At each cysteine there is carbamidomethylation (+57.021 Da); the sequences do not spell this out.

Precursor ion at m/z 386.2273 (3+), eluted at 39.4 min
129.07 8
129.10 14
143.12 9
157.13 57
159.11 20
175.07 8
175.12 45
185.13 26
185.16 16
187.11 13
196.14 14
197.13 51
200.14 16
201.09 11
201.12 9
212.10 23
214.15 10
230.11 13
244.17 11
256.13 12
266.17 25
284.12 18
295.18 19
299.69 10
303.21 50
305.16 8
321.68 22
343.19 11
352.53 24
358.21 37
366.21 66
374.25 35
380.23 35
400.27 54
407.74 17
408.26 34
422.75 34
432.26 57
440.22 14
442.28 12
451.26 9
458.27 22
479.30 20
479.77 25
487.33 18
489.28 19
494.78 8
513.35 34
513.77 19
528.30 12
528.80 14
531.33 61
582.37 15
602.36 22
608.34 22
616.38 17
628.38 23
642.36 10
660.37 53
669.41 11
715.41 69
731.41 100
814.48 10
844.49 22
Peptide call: QLALAEVEKR
Match probability: 0.99
Molecular formula: C50H89N15O16
Monoisotopic mass: 1155.6612 Da
Intensity explained: 50%
Backbone bonds with an ion: 8 of 9
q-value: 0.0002
Protein: HDIG domain protein (cbdbA522, A0A916NY97)
Measured neutral mass: 1155.660 Da
Peak annotations: 175.12 y1; 303.21 y2; 432.26 y3; 531.33 y4; 266.17 y4++; 660.37 y5; 731.41 y6; 366.21 y6++; 844.49 y7; 422.75 y7++; 458.27 y8++; 642.36 y5-H2O; 321.68 y5-H2O++; 295.18 b3-H2O; 408.26 b4-H2O; 479.30 b5-H2O; 608.34 b6-H2O; 214.15 a2; 380.23 p-H2O+++; 157.13 LA-CO internal; 185.13 LA internal; 201.09 AE internal

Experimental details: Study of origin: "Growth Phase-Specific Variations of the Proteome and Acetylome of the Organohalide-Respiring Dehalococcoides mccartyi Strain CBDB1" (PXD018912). The sample was taken from Dehalococcoides mccartyi CBDB1. Conditions of this sample: strain: CBDB1; material: cells; medium: carbonate-buffered synthetic medium with acetate, hydrogen and 1,2,3-trichlorobenzene. Enzyme used for proteolysis: trypsin.